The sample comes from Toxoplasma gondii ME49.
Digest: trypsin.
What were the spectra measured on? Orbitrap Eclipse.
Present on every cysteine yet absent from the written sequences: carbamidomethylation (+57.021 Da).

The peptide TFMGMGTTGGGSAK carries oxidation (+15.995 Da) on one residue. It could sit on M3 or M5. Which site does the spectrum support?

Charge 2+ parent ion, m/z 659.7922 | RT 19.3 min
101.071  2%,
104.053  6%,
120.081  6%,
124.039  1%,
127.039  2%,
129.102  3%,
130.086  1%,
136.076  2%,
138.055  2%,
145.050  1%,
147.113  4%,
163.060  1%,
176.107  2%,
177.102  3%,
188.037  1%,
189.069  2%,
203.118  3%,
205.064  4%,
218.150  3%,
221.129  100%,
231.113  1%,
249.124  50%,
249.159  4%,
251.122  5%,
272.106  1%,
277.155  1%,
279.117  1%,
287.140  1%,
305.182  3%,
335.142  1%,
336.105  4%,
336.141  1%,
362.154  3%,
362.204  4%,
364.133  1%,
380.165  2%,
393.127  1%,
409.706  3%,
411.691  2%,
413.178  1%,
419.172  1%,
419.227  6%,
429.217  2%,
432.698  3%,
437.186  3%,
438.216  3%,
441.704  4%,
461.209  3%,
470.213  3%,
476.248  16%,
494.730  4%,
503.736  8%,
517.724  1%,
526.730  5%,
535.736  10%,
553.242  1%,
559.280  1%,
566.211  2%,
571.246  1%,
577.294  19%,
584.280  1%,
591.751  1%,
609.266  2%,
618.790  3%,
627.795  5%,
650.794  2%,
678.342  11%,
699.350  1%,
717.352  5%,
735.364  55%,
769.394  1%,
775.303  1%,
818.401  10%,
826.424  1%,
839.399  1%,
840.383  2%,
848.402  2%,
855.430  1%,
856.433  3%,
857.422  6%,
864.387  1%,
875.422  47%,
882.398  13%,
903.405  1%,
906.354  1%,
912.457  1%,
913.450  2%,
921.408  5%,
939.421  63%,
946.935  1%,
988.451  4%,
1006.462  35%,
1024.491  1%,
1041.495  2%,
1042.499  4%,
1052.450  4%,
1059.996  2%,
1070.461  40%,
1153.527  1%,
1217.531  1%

It is on M5, making the peptide TFMGM[Oxidation]GTTGGGSAK. Ion(s) y10++ at 441.704, y10 at 882.398 and y11 at 939.421: match for M5, no match for M3.

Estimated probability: 99%
Fragment ions: 147.11 [y1] | 218.15 [y2] | 305.18 [y3] | 362.20 [y4] | 419.23 [y5] | 476.25 [y6] | 577.29 [y7] | 678.34 [y8] | 735.36 [y9] | 882.40 [y10] | 441.70 [y10++] | 939.42 [y11] | 470.21 [y11++] | 1070.46 [y12] | 535.74 [y12++] | 1217.53 [y13] | 609.27 [y13++] | 249.12 [b2] | 380.17 [b3] | 437.19 [b4] | 129.10 [y1-H2O] | 130.09 [y1-NH3] | 559.28 [y7-H2O] | 717.35 [y9-H2O] | 818.40 [y10-CH4SO] | 864.39 [y10-H2O] | 409.71 [y10-CH4SO++] | 432.70 [y10-H2O++] | 875.42 [y11-CH4SO] | 921.41 [y11-H2O] | 438.22 [y11-CH4SO++] | 461.21 [y11-H2O++] | 1006.46 [y12-CH4SO] | 1052.45 [y12-H2O] | 503.74 [y12-CH4SO++] | 526.73 [y12-H2O++] | 1153.53 [y13-CH4SO] | 231.11 [b2-H2O] | 362.15 [b3-H2O] | 419.17 [b4-H2O] | 566.21 [b5-H2O] | 221.13 [a2] | 627.80 [precursor-CH4SO++] | 650.79 [precursor-H2O++] | 189.07 [int. MG] | 205.06 [int. GM[Oxidation]] | 251.12 [int. FM-CO] | 279.12 [int. FM] | 336.11 [int. MGM[Oxidation]] | 336.14 [int. FMG] | 393.13 [int. MGM[Oxidation]G] | 104.05 [immonium M] | 120.08 [immonium F]